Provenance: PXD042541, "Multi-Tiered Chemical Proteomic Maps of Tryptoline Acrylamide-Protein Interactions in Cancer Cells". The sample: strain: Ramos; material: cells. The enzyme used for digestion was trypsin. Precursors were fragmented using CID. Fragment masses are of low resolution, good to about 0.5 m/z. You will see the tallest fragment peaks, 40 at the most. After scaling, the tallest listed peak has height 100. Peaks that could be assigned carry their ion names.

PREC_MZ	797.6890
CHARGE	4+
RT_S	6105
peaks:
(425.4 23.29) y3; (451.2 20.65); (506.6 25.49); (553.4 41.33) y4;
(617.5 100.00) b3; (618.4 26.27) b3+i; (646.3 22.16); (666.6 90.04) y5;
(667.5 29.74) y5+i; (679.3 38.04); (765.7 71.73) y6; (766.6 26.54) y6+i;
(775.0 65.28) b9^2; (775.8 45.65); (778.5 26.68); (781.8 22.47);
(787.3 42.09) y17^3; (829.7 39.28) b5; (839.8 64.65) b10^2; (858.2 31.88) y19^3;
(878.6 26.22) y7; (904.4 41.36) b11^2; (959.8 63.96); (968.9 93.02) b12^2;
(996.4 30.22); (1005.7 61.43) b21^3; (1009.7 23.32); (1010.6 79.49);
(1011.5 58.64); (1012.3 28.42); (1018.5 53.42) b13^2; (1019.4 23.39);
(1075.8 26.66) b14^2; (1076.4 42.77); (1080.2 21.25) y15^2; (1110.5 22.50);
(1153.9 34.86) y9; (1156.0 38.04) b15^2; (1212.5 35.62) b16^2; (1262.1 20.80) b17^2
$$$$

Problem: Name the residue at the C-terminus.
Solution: It is arginine (R).

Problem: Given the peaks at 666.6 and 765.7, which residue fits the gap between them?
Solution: Delta = 99.1; match: valine (V) (residue mass 99.1).

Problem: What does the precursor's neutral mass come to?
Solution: 3186.727 Da, i.e. (m/z − 1.00728) × 4.

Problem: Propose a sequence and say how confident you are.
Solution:
  (tmtpro)-LAQPDSLSK(tmtpro)EEEVDC(cam)LVLQLHR: 0.99

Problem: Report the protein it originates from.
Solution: MIF4G domain-containing protein (MIF4GD, A9UHW6), residues 136 to 157.

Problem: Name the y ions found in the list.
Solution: y3, y4, y5, y6, y7, y9, y15, y17 and y19.